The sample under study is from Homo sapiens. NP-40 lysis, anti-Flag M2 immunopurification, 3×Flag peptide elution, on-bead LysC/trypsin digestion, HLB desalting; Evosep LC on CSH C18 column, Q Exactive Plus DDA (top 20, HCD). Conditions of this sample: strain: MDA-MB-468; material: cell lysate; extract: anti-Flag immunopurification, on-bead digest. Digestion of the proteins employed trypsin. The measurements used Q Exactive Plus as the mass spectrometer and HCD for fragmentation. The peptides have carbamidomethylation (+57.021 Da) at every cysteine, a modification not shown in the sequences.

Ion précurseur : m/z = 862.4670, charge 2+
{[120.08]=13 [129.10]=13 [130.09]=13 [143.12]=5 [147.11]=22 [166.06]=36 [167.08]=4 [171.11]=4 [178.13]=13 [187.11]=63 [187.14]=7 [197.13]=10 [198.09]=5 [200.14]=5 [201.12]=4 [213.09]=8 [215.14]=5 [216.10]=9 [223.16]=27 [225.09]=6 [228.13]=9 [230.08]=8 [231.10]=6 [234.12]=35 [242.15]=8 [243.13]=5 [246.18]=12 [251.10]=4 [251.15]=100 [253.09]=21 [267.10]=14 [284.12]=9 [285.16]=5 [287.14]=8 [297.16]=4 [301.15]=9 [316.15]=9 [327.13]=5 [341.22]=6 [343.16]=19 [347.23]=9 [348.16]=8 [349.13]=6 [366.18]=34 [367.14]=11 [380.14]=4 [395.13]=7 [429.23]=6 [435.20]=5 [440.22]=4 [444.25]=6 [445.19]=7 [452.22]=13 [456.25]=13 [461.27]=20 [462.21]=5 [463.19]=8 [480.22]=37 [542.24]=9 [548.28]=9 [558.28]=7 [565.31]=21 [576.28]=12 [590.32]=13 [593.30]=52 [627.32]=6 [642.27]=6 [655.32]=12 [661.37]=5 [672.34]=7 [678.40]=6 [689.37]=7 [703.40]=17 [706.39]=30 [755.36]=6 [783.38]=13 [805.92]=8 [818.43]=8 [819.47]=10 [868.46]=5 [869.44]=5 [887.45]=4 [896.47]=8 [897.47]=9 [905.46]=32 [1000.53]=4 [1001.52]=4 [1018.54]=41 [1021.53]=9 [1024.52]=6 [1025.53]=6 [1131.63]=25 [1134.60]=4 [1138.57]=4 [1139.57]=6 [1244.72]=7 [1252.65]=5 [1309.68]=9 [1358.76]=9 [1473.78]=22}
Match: LHDNLIISDLENTVK
Probability: 99%
Mods: none; Chemical formula: C75H126N20O26; Explained intensity: 64%; Source protein: Cytospin-A (SPECC1L, Q69YQ0); Location: 705-719; Precursor neutral mass: 1722.919 Da; Stretches of unproven order: none
Annotated peaks: y1 = 147.11; y2 = 246.18; y3 = 347.23; y4 = 461.27; y5 = 590.32; y6 = 703.40; y7 = 818.43; y8 = 905.46; y9 = 1018.54; y10 = 1131.63; y11 = 1244.72; y12 = 1358.76; y13 = 1473.78; y14++ = 805.92; b2 = 251.15; b3 = 366.18; b4 = 480.22; b5 = 593.30; b6 = 706.39; b7 = 819.47; b9 = 1021.53; y1-H2O = 129.10; y1-NH3 = 130.09; y4-NH3 = 444.25; y8-H2O = 887.45; y9-H2O = 1000.53; y9-NH3 = 1001.52; b3-H2O = 348.16; b4-H2O = 462.21; b4-NH3 = 463.19; b5-NH3 = 576.28; a2 = 223.16; a4 = 452.22; a5 = 565.31; a6 = 678.40; int(NT-H2O) = 198.09; int(NL-CO) = 200.14; int(IS) = 201.12; int(LE-CO) = 215.14; int(NT) = 216.10; int(NL) = 228.13; int(DN) = 230.08; int(LE) = 243.13; int(HD) = 253.09; int(ISD) = 316.15; int(NLI) = 341.22; int(DNL) = 343.16; int(HDN) = 367.14; int(IISD) = 429.23; int(SDLE) = 445.19; int(DNLI) = 456.25